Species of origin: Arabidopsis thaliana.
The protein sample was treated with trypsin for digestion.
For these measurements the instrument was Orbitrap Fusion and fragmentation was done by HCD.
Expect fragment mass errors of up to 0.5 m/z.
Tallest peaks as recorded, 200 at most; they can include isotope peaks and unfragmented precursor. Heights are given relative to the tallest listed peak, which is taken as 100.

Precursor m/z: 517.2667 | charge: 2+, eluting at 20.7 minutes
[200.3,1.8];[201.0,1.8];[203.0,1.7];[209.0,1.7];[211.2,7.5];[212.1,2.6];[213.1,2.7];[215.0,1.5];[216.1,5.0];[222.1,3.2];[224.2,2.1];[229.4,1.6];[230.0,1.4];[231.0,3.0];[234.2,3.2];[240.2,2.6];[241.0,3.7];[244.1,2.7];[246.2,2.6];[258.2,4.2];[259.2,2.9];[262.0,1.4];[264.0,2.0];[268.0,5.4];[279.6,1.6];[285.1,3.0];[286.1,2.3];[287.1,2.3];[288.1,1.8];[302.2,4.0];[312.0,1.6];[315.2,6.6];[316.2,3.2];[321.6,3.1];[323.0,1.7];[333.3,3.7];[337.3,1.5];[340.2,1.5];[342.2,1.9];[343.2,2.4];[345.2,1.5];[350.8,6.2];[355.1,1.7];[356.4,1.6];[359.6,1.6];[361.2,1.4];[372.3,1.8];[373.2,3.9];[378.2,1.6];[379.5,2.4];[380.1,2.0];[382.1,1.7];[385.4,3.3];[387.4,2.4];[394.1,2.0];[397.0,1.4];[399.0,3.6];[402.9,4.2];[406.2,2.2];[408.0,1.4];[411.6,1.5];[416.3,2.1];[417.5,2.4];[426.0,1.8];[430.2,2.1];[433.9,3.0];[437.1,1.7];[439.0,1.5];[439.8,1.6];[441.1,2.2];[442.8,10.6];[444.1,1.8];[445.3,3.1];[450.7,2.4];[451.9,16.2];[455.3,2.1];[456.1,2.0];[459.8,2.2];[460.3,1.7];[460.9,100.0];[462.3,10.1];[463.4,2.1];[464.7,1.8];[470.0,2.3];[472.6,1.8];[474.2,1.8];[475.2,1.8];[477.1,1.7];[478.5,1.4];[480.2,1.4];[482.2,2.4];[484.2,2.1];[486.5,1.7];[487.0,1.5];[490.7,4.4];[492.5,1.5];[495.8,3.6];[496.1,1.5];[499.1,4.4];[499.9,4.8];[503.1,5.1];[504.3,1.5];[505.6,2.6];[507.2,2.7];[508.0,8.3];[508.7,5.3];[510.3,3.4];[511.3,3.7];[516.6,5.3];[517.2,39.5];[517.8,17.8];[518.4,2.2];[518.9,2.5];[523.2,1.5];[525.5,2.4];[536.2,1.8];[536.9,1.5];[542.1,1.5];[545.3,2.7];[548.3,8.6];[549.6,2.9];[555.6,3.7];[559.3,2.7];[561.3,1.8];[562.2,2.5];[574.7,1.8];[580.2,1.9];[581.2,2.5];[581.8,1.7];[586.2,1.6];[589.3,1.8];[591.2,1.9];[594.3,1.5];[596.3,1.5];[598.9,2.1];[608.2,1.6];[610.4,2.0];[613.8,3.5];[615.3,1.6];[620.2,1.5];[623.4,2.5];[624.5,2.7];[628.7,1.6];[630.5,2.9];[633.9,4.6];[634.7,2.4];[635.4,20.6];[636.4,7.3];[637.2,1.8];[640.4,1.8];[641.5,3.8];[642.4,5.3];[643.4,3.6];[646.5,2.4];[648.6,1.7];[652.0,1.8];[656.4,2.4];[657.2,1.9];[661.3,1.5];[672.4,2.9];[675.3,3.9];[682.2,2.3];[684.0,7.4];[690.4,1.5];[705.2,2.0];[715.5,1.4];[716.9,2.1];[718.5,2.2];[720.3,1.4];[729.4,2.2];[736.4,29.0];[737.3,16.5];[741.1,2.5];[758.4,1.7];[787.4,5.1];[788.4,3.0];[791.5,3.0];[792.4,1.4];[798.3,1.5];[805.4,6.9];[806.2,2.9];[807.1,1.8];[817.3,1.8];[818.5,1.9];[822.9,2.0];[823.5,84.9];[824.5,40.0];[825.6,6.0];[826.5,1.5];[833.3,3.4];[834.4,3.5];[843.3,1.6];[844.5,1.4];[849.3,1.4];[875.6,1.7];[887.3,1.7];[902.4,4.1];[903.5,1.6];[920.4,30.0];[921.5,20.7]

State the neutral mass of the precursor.
1032.519 Da, i.e. (m/z − 1.00728) × 2.

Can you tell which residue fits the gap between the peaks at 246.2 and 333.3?
The residue matching the gap of 87.1 is serine (S), residue mass 87.0.

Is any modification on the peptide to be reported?
No reportable modification.

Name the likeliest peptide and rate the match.
IPSTSSQSAR (confidence 0.99)

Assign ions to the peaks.
y(9)^2 = 460.9, y(8) = 823.5, y(8) M+1 = 824.5, y(9) = 920.4, y(7) = 736.4, y(9) M+1 = 921.5, y(6) = 635.4, y(7) M+1 = 737.3, y(9)-18^2 = 451.9, y(5) = 548.3, b(2) = 211.2, y(6) M+1 = 636.4, y(8)-18 = 805.4, y(3) = 333.3, y(8)-18 M+1 = 806.2, y(2) = 246.2

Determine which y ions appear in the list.
y2, y3, y5, y6, y7, y8 and y9.

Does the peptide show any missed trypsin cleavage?
There are none.

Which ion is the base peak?
m/z 460.9 is assigned as y(9)^2, that is, the last 9 residues (PSTSSQSAR), charge 2+.

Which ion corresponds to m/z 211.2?
Ion b(2) is the peak at m/z 211.2: the first 2 residues (IP), charge 1+.